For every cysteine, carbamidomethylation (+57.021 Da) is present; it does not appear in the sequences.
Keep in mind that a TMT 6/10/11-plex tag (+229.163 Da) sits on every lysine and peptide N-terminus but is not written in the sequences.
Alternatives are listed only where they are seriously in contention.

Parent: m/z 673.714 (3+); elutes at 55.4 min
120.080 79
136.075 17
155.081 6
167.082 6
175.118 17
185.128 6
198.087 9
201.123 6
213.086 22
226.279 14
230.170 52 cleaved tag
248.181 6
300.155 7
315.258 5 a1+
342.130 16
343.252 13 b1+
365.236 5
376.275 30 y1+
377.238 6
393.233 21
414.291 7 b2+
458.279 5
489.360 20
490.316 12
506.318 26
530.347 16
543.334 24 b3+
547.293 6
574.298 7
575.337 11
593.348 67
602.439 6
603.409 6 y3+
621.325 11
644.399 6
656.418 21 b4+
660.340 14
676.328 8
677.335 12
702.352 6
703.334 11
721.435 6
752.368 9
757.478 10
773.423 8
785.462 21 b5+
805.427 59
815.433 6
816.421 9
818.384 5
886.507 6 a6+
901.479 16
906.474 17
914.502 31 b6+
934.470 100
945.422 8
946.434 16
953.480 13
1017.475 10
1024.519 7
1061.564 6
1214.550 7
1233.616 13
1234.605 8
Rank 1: IAELEEELVCVQK selected as M+1 - fairly high, 85% / none of these - very low, 15%
Molecular formula: C83[13C]8H154N18[15N]2O28S
Calculated monoisotopic mass: 2017.1171 Da
Matched intensity: 21%
Bond coverage: 8 of 12
Order taken from the database: E7-C10, V11-Q12

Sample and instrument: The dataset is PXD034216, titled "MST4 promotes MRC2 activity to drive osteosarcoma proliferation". Material from Homo sapiens was analysed. Sample conditions: strain: SaOS-2; material: osteosarcoma cells; tmt mix: MST4 overexpression and empty vector control, three replicates each. The peptides result from digestion with trypsin. Peptides were fragmented with HCD and the spectra were recorded on Orbitrap Fusion.